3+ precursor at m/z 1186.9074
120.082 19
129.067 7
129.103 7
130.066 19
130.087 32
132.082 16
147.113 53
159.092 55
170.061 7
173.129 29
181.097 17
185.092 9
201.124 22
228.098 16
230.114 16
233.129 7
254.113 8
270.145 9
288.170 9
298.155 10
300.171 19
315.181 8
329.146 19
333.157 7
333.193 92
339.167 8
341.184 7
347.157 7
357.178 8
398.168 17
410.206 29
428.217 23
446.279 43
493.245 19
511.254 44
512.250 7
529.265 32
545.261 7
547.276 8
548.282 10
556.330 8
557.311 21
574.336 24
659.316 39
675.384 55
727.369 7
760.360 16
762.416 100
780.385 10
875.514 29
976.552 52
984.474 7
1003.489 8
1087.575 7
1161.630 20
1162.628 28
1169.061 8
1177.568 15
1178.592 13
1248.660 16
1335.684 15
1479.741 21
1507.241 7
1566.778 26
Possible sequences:
1. SISSATPTAGFGQPSSTTAGWSGSSSGQTLSTQLWK (prob. 0.90)
Formula: C153H236N42O56
Cleavages seen: 15 of 35
Source protein: Stromal membrane-associated protein 1 (SMAP1, Q8IYB5)
Location: 432-467
Protein's organism: Homo sapiens
Precursor neutral mass: 3557.700 Da
Order taken from the database: S1-I2, S3-T6, P7-Q13, P14-W21, G23-S24, G27-Q28, T29-L30
Ion assignments: 120.082 [F immonium]; 129.067 [int. AG]; 129.103 [y1-H2O]; 130.087 [y1-NH3]; 147.113 [y1]; 159.092 [W immonium]; 173.129 [a2]; 185.092 [int. PS]; 201.124 [b2]; 230.114 [int. QT]; 270.145 [b3-H2O]; 300.171 [int. LW]; 315.181 [y2-H2O]; 333.157 [int. FGQ]; 333.193 [y2]; 347.157 [int. SSAT]; 357.178 [b4-H2O]; 428.217 [b5-H2O]; 446.279 [y3]; 529.265 [b6-H2O]; 545.261 [int. PSSTTA]; 547.276 [b6]; 556.330 [y4-H2O]; 557.311 [y4-NH3]; 574.336 [y4]; 675.384 [y5]; 727.369 [b8-H2O]; 762.416 [y6]; 976.552 [y8]; 1087.575 [y9-NH3]; 1161.630 [y10]; 1162.628 [y10 13C]; 1169.061 [y23-NH3++]; 1177.568 [y23++]; 1248.660 [y11]; 1335.684 [y12]; 1479.741 [y14]; 1566.778 [y15]

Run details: Source species: Homo sapiens. The data were collected using HCD fragmentation.